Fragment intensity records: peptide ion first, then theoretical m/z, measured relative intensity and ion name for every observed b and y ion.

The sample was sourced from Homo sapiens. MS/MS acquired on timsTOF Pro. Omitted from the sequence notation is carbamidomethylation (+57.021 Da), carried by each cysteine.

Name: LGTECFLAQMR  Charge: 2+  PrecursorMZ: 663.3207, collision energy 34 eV
401.203 60 b4
434.218 45 y3
505.255 80 y4
618.339 100 y5
708.302 10 b6
765.408 46 y6
925.438 73 y7
1054.481 30 y8
1212.550 58 y10

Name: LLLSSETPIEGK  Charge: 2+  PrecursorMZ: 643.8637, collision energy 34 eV
227.175 20 b2
333.177 12 y3
340.259 24 b3
427.292 15 b4
446.261 19 y4
543.314 60 y5
643.366 8 b6
644.361 47 y6
744.414 16 b7
773.404 22 y7
841.467 12 b8
860.436 50 y8
947.468 76 y9
1060.552 100 y10
1083.593 9 b10
1173.636 13 y11

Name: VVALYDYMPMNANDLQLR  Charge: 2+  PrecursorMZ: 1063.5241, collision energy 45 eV
270.181 100 b3
383.265 58 b4
416.262 65 y3
529.346 39 y4
546.329 37 b5
644.373 6 y5
661.356 36 b6
758.416 63 y6
824.419 41 b7
829.453 62 y7
943.496 28 y8
955.459 58 b8
1074.536 51 y9
1171.589 99 y10
1302.629 59 y11
1465.693 46 y12
1580.720 57 y13

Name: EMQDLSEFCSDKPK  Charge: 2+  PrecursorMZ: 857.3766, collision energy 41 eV
244.166 35 y2
372.261 23 y3
487.287 41 y4
504.176 58 b4
574.320 40 y5
617.260 21 b5
704.292 26 b6
734.350 36 y6
833.335 33 b7
881.419 33 y7
980.403 17 b8
1010.461 44 y8
1097.493 100 y9
1210.577 40 y10
1325.604 3 y11
1342.493 18 b11
1453.663 16 y12

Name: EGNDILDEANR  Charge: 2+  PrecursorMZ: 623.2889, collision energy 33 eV
360.199 92 y3
416.141 79 b4
489.242 99 y4
529.225 19 b5
604.269 91 y5
642.309 55 b6
717.353 100 y6
757.336 73 b7
830.437 37 y7
945.464 75 y8
1059.506 33 y9
1116.528 39 y10

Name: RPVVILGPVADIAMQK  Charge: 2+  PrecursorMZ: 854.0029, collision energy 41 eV
275.171 100 y2
406.212 40 y3
477.249 92 y4
565.382 32 b5
590.333 63 y5
678.466 32 b6
705.360 59 y6
735.488 98 b7
776.397 32 y7
931.609 17 b9
972.518 63 y9
1002.646 20 b10
1029.540 59 y10
1117.673 88 b11
1142.624 63 y11
1230.757 46 b12
1301.794 8 b13
1560.893 23 b15

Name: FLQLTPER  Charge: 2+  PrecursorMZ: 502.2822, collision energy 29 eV
389.218 36 b3
401.214 52 y3
502.262 36 y4
615.346 100 y5
743.405 100 y6
856.489 32 y7